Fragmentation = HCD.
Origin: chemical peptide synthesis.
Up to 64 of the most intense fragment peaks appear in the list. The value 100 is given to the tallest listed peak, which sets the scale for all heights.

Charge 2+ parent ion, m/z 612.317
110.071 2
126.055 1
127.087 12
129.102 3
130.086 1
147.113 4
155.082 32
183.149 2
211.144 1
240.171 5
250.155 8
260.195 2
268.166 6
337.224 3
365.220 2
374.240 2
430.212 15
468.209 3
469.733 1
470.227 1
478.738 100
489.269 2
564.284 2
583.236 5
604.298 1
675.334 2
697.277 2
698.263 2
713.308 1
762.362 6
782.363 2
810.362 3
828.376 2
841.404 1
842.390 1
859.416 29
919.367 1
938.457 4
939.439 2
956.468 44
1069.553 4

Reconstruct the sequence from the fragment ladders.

With a charge of 2+, the precursor at m/z 612.317 amounts to 1222.619 Da as a neutral molecule.

y ladder (C-terminus first), start = water + proton (19.018):
y1 147.113: +128.095 = K
y2 260.195: +113.082 = L/I
y3 374.240: +114.045 = N
y4 489.269: +115.029 = D
y5 604.298: +115.029 = D
y6 675.334: +71.036 = A
y7 762.362: +87.028 = S
y8 859.416: +97.054 = P
y9 956.468: +97.052 = P
y10 1069.553: +113.085 = L/I
Whole peptide (MH+) minus the last y ion: 154.07 = perhaps G + P (order unknown)

The b series is read from the N-terminus and starts from a proton (1.007):
b2 155.082: +154.075 = perhaps G + P (order unknown)
b3 268.166: +113.084 = L/I
b4 365.220: +97.054 = P

From these steps alone: [154.075 Da]LPPSADDNLK. Any L could be I.

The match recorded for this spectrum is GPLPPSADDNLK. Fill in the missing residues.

GP weighs 154.074, for the gap of 154.075.
The peptide's calculated mass is 1222.619 Da.

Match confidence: 99%
Peak assignments: y9++ (478.738), y9 (956.468), b2 (155.082), y8 (859.416), y8++ (430.212), a2 (127.087), b3-H2O (250.155), y7 (762.362), b3 (268.166), a3 (240.171), PPSADD internal (583.236), y1 (147.113), y10 (1069.553), y9-H2O (938.457), a4 (337.224), y1-H2O (129.102), PPSAD internal (468.209), y3 (374.240), y4 (489.269), y6 (675.334), y9-NH3 (939.439), y2 (260.195), b4 (365.220), PL-CO internal (183.149), y9-H2O++ (469.733), y8-H2O (841.404), y5 (604.298), y1-NH3 (130.086), PL internal (211.144), y8-NH3 (842.390), y9-NH3++ (470.227)